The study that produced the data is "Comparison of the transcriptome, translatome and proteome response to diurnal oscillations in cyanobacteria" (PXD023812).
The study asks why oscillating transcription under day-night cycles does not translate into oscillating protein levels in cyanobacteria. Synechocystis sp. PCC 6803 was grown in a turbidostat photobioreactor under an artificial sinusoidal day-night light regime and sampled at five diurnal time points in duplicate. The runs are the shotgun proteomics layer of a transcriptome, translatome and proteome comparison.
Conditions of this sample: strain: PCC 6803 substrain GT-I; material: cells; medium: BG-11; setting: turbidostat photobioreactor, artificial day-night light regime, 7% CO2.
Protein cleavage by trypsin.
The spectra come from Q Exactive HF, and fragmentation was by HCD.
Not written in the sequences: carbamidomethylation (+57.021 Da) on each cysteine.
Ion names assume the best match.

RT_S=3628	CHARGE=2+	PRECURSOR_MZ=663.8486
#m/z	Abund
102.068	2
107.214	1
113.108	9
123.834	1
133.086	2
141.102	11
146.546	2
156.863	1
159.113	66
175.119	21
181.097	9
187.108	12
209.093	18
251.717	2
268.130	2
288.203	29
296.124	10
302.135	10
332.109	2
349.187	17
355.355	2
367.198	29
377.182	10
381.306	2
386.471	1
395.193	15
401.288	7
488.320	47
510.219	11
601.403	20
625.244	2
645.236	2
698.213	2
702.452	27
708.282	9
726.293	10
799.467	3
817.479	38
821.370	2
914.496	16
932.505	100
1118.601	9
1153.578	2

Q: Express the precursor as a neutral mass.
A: Mass (neutral) 1325.683 Da, computed as (m/z − 1.00728) × 2.

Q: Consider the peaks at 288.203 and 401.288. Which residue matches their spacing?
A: Peak-to-peak difference 113.085; matches leucine or isoleucine (L/I), residue mass 113.084.

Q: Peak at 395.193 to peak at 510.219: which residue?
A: Gap 115.026: aspartate (D), residue mass 115.027.

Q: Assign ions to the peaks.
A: 175.119 y1 +R; 288.203 y2 +L; 401.288 y3 +I; 488.320 y4 +S; 601.403 y5 +I; 702.452 y6 +T; 817.479 y7 +D; 932.505 y8 +D; 1118.601 y10 +SV; 209.093 b2 +[Gln->pyro-Glu]-QP; 296.124 b3 +S; 395.193 b4 +V; 510.219 b5 +D; 625.244 b6 +D; 726.293 b7 +T; 799.467 y7-H2O; 914.496 y8-H2O; 377.182 b4-H2O; 708.282 b7-H2O; 821.370 b8-H2O; 181.097 a2; 268.130 a3; 367.198 a4; 159.113 internal-SV-CO; 187.108 internal-SV; 302.135 internal-SVD; 332.109 internal-DDT

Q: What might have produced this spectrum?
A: [Gln->pyro-Glu]-QPSVDDTISILR
Posterior probability: 99%

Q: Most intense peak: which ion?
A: The annotation at m/z 932.505 is y8, which stands for the last 8 residues (DDTISILR), charge 1+.

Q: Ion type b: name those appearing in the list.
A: b2, b3, b4, b5, b6 and b7.

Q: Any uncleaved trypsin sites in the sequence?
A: No site was missed.

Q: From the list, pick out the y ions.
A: y1, y2, y3, y4, y5, y6, y7, y8 and y10.